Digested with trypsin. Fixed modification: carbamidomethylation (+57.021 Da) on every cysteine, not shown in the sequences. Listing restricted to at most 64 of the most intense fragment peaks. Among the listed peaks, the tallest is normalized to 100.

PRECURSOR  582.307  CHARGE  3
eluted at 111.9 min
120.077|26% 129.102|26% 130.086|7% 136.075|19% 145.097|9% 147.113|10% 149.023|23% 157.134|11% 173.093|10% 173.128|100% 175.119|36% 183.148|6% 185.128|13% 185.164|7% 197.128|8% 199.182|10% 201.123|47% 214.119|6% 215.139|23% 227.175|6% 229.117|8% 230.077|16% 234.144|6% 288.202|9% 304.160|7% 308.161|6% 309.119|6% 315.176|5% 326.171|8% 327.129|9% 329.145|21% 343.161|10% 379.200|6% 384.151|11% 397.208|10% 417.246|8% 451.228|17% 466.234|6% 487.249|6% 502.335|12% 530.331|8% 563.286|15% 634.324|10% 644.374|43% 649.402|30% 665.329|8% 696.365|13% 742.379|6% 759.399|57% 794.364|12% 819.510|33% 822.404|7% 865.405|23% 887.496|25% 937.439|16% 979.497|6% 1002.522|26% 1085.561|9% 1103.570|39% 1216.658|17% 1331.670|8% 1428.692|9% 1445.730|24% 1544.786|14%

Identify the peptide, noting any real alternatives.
{"SLVNDLTDKN(+0.98)NLLER": "95%"}

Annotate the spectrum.
173.128 = a2; 175.119 = y1; 197.128 = int. LT-H2O; 199.182 = int. LL-CO; 201.123 = b2; 214.119 = int. VN; 215.139 = int. LT; 227.175 = int. LL; 229.117 = int. DL; 230.077 = int. ND; 304.160 = y2; 329.145 = int. VND; 343.161 = int. NDL; 397.208 = b4-NH3; 417.246 = y3; 530.331 = y4; 644.374 = y5; 742.379 = y6-NH3; 759.399 = y6; 887.496 = y7; 1002.522 = y8; 1085.561 = y9-H2O; 1103.570 = y9; 1216.658 = y10; 1331.670 = y11; 1428.692 = y12-NH3; 1445.730 = y12; 1544.786 = y13

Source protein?
Paramyosin (P06198), residues 402 to 416; the same sequence is also encoded elsewhere (other genes: 1).

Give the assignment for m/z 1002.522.
The peak at m/z 1002.522 belongs to y8, i.e. the last 8 residues (DKNNLLER), charge 1+.

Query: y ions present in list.
y1, y2, y3, y4, y5, y6, y7, y8, y9, y10, y11, y12 and y13.

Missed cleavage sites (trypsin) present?
The number of missed sites is 1: after K9.